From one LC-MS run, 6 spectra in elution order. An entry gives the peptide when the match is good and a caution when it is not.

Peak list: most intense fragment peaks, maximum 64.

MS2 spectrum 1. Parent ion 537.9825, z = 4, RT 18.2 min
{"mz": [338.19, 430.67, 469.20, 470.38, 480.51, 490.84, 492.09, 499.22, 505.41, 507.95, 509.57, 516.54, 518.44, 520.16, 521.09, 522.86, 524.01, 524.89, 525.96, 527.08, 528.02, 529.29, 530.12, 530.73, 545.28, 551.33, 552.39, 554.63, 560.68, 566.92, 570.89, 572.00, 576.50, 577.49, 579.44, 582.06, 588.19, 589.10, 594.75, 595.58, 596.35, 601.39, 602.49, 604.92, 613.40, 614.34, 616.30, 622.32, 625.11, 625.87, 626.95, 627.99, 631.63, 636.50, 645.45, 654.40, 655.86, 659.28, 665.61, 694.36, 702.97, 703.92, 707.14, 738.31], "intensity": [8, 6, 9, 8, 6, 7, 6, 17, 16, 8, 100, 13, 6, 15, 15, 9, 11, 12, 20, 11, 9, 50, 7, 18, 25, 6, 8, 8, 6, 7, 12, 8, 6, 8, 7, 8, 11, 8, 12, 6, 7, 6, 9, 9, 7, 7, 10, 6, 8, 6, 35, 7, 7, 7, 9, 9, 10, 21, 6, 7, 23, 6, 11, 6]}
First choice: EEEEPMDTSSVTHTEHYK
Assignment confidence: 85%
Other candidates: none of these, 15%
Calculated monoisotopic mass: 2147.8953 Da
Mass error: +2.6 ppm
Backbone bonds with an ion: 5 of 17
Fragment annotation: 524.89 (b9(2+)) | 594.75 (y10(2+)) | 614.34 (b5) | 645.45 (y11(2+)) | 659.28 (y5-H2O or b12-H2O(2+)) | 702.97 (y12(2+))

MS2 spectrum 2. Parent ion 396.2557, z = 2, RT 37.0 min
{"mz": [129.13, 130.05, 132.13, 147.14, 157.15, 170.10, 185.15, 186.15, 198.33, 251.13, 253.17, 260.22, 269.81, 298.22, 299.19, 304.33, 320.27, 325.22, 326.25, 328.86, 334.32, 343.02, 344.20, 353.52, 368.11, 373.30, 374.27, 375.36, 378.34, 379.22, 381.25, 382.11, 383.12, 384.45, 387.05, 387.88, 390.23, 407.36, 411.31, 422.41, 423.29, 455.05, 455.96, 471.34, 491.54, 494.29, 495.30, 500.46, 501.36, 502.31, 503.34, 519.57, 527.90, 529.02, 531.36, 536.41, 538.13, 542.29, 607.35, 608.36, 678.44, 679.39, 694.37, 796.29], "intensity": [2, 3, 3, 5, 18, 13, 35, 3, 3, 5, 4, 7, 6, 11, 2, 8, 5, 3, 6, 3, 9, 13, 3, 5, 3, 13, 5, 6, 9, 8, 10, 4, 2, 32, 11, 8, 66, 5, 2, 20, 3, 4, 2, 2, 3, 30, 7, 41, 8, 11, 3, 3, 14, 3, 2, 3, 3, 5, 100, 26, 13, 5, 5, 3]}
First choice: LAILYAK
Assignment confidence: 70%
Other candidates: none of these, 30%
Fragment annotation: 129.13 (y1-H2O) | 130.05 (y1-NH3) | 147.14 (y1) | 157.15 (a2) | 185.15 (b2) | 298.22 (b3) | 381.25 (y3) | 382.11 (y3+i) | 387.05 (parent-H2O(2+)) | 411.31 (b4) | 494.29 (y4) | 495.30 (y4+i) | 607.35 (y5) | 608.36 (y5+i) | 678.44 (y6) | 679.39 (y6+i)

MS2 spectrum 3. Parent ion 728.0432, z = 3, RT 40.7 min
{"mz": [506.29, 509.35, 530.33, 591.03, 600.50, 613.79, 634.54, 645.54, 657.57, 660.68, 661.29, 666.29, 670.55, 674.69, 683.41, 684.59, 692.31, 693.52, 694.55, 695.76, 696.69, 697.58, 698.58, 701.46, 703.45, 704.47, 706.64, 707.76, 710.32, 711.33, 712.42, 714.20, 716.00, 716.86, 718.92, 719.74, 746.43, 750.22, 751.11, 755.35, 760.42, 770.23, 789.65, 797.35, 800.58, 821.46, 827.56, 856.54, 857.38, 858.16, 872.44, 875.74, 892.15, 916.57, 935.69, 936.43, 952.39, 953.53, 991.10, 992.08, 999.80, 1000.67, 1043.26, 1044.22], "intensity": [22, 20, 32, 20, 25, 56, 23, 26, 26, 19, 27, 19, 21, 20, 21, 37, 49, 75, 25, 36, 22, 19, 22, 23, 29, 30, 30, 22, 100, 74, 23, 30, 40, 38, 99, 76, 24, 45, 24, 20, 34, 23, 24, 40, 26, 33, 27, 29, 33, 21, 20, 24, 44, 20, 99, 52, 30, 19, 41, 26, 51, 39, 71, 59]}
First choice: unknown

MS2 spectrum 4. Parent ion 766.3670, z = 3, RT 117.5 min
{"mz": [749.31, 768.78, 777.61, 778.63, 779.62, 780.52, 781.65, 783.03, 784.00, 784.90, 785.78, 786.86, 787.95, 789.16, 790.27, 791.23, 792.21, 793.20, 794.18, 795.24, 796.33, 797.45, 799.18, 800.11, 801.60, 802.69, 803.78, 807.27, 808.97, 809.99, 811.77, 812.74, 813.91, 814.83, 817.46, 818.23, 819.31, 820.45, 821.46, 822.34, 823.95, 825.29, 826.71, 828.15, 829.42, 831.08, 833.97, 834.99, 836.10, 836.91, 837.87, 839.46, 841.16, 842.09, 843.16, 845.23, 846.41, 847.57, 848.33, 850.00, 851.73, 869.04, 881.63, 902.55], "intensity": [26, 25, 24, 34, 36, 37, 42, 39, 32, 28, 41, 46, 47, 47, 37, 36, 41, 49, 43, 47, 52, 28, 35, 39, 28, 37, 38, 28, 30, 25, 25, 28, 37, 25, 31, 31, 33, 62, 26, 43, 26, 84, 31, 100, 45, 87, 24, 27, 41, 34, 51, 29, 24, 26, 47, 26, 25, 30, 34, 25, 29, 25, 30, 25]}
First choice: not identified

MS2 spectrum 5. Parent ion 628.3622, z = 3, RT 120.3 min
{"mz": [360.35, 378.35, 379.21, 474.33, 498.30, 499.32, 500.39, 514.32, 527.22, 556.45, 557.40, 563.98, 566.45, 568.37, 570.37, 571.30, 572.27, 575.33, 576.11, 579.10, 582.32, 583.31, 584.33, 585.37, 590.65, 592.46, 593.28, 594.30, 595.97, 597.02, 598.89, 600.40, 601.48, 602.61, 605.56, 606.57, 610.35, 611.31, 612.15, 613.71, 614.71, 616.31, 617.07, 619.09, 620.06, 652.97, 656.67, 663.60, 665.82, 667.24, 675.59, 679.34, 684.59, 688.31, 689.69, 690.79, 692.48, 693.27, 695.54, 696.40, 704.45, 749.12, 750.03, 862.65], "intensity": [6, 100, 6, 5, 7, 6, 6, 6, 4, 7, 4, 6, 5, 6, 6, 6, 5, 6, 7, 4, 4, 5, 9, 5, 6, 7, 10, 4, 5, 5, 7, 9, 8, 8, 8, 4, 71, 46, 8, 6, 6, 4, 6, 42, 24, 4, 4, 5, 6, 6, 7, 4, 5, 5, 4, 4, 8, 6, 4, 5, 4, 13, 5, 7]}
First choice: no confident match

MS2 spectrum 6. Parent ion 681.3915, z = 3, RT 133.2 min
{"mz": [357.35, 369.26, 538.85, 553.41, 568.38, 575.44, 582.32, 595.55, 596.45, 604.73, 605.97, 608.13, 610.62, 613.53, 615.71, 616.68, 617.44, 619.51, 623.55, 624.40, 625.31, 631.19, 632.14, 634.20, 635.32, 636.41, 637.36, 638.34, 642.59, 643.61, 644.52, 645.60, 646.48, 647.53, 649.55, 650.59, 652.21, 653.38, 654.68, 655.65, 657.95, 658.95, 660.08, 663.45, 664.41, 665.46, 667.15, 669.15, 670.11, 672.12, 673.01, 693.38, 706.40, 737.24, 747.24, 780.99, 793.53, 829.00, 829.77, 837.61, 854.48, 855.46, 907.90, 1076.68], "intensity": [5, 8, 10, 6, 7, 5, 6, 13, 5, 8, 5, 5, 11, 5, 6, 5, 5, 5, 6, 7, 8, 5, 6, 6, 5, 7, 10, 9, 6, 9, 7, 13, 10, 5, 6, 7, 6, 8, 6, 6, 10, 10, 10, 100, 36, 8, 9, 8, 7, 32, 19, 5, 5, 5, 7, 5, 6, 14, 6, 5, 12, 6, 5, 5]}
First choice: unidentified

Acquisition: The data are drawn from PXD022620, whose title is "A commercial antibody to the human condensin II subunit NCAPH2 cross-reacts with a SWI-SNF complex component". The biological material was derived from Homo sapiens. Sample details: extract: on-bead tryptic digest of immunoprecipitate; method: Orbitrap Fusion Lumos, 50 cm C18 column. Digestion of the proteins employed trypsin. Fragmentation = CID. Expect fragment mass errors of up to 0.5 m/z.